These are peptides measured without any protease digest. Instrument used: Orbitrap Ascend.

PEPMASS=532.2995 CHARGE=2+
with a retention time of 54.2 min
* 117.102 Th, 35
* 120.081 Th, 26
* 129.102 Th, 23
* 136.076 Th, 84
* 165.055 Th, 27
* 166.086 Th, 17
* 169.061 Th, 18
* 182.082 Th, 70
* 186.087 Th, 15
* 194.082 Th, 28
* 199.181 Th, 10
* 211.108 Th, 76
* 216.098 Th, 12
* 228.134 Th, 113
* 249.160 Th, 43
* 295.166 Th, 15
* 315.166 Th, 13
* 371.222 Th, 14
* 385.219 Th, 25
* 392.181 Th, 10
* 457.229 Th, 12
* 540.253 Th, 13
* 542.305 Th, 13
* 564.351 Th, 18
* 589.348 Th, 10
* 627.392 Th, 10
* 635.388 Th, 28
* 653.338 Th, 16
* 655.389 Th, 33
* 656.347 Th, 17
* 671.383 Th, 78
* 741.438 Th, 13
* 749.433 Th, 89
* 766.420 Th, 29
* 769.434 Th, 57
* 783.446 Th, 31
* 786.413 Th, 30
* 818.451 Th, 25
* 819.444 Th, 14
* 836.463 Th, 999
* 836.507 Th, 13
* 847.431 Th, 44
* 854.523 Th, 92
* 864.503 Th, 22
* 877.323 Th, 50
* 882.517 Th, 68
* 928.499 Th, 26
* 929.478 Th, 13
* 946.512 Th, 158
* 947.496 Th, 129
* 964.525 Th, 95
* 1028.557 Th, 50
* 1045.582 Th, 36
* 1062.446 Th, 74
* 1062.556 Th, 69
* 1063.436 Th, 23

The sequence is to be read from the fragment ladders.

The 2+ precursor ion, m/z 532.2995, has neutral mass 1062.584 Da.

y ladder as read from the C-terminus, with water plus a proton (19.018) as the base:
y1 182.082: +163.064 = Y
y2 295.166: +113.084 = L/I
y4 564.351: +269.185 = a gap, perhaps L/I + R
y5 635.388: +71.037 = A
y6 749.433: +114.045 = N
y7 836.463: +87.030 = S
y8 964.525: +128.062 = Q
The gap from the last y ion to the whole peptide (MH+) is 99.07, which corresponds to V

Beginning at a proton (1.007), read the b ions from the N-terminus:
b2 228.134: +227.127 = a gap, perhaps A + R, or L/I + N, or Q + V
b3 315.166: +87.032 = S
b(n) 656.347: +341.181 = a stretch that the mass alone does not identify
b(n) 769.434: +113.087 = L/I
b(n) 882.517: +113.083 = L/I
End of the b ladder to MH+ - H2O: 163.06 = Y

Given the precursor mass, the b ion at 656.347 and the y ion at 564.351 break bonds that are 156.10 apart: R

The sequence assigned to this spectrum is VQSNARLLY, and its computed mass is 1062.582 Da. These steps cannot tell L from I.

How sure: 99%
Matched peaks:
136.08,Y immonium
182.08,y1
186.09,internal NA
211.11,b2-NH3
216.10,internal QS
228.13,b2
295.17,y2
315.17,b3
385.22,b7(2+)
564.35,y4
635.39,y5
656.35,b6
741.44,a7
749.43,y6
769.43,b7
818.45,y7-H2O
819.44,y7-NH3
836.46,y7
854.52,a8
864.50,b8-H2O
882.52,b8
946.51,y8-H2O
947.50,y8-NH3
964.53,y8